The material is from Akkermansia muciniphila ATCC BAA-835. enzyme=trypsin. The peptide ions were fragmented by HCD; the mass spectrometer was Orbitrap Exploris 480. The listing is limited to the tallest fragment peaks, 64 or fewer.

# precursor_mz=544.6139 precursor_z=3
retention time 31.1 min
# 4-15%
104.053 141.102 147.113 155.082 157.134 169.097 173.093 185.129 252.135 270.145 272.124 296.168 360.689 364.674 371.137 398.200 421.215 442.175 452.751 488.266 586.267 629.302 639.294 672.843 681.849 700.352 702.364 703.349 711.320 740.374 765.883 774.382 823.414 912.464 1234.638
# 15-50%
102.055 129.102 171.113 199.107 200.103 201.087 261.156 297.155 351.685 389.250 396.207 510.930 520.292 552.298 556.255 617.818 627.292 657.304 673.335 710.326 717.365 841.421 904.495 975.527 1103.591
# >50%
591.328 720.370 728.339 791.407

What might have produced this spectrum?
TPAQMGAALAEAMKNK
Conf.: 0.99

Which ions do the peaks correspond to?
147.113,y1
261.156,y2
389.250,y3
520.292,y4
591.328,y5
296.168,y5(2+)
720.370,y6
360.689,y6(2+)
791.407,y7
396.207,y7(2+)
904.495,y8
452.751,y8(2+)
975.527,y9
488.266,y9(2+)
1103.591,y11
552.298,y11(2+)
1234.638,y12
617.818,y12(2+)
681.849,y13(2+)
717.365,y14(2+)
765.883,y15(2+)
510.930,y15(3+)
199.107,b2
270.145,b3
398.200,b4
586.267,b6
657.304,b7
728.339,b8
841.421,b9
912.464,b10
129.102,y1-H2O
702.364,y6-H2O
703.349,y6-NH3
351.685,y6-H2O(2+)
774.382,y7-NH3
672.843,y13-H2O(2+)
673.335,y13-NH3(2+)
252.135,b3-H2O
639.294,b7-H2O
710.326,b8-H2O
711.320,b8-NH3
823.414,b9-H2O
171.113,a2
141.102,int(PA-CO)
157.134,int(AL-CO)
169.097,int(PA)
173.093,int(AE-CO)
185.129,int(AL)
200.103,int(AQ)
201.087,int(AE)
272.124,int(AEA)
297.155,int(PAQ)
556.255,int(PAQMGA)
102.055,imm. E
104.053,imm. M